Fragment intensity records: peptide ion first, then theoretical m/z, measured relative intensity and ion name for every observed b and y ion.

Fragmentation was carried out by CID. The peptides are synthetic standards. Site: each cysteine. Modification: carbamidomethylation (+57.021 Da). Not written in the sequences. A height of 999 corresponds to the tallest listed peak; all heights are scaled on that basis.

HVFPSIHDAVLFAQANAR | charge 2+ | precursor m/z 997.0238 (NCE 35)
360.199 7 y3
384.203 45 b3
431.236 18 y4
481.256 2 b4
495.280 2 y9 2+
502.751 2 b9 2+
552.285 2 b10 2+
559.295 29 y5
568.288 6 b5
608.827 1 b11 2+
630.332 103 y6
656.841 31 y12 2+
681.372 45 b6
682.362 21 b12 2+
713.383 14 y13 2+
756.900 13 y14 2+
777.400 110 y7
805.426 170 y15 2+
817.428 7 b15 2+
818.431 36 b7
878.960 999 y16 2+
890.484 137 y8
909.968 8 b17 2+
928.494 104 y17 2+
933.458 113 b8
989.553 73 y9
1004.495 13 b9
1060.590 188 y10
1103.563 57 b10
1175.617 120 y11
1216.647 48 b11
1312.676 246 y12
1363.716 51 b12
1425.760 24 y13
1434.753 21 b13
1512.792 26 y14
1562.811 16 b14
1609.844 399 y15
1633.849 6 b15
1747.891 6 b16
1756.913 109 y16
1818.929 7 b17
1855.981 1 y17

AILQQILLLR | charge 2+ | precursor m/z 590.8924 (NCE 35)
175.119 72 y1
185.128 151 b2
288.203 458 y2
298.213 254 b3
314.231 53 y5 2+
378.261 44 y6 2+
401.287 774 y3
426.271 298 b4
442.290 178 y7 2+
498.832 999 y8 2+
514.371 346 y4
554.330 246 b5
555.374 302 y9 2+
627.455 306 y5
667.414 239 b6
755.514 971 y6
780.498 489 b7
883.572 413 y7
893.582 161 b8
996.656 220 y8
1006.666 122 b9

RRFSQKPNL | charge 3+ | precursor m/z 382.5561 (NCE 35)
132.102 143 y1
157.108 56 b2 2+
230.643 34 b3 2+
236.150 7 y4 2+
246.145 64 y2
274.159 31 b4 2+
313.210 28 b2
338.188 318 b5 2+
343.198 189 y3
402.235 999 b6 2+
417.229 3 y7 2+
450.762 727 b7 2+
460.278 362 b3
471.293 66 y4
495.280 23 y8 2+
507.783 672 b8 2+
547.310 8 b4
599.351 9 y5
675.369 7 b5
686.383 8 y6
803.464 2 b6
833.452 13 y7

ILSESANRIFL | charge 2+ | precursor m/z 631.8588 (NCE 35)
227.175 67 b2
279.170 461 y2
314.207 25 b3
367.221 3 y6 2+
392.254 38 y3
410.737 4 y7 2+
436.235 116 b8 2+
443.250 31 b4
492.777 236 b9 2+
518.775 74 y9 2+
530.282 21 b5
548.355 70 y4
566.311 911 b10 2+
575.317 31 y10 2+
601.319 35 b6
662.398 108 y5
715.362 12 b7
733.436 76 y6
820.468 125 y7
871.463 177 b8
949.510 46 y8
984.547 999 b9
1036.542 327 y9
1131.616 55 b10
1149.626 9 y10

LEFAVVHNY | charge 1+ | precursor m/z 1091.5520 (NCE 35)
390.202 35 b3
433.183 742 y3
461.239 50 b4
532.251 375 y4
560.308 188 b5
631.320 151 y5
659.376 185 b6
702.357 100 y6
796.435 924 b7
849.425 328 y7
910.478 999 b8
978.468 24 y8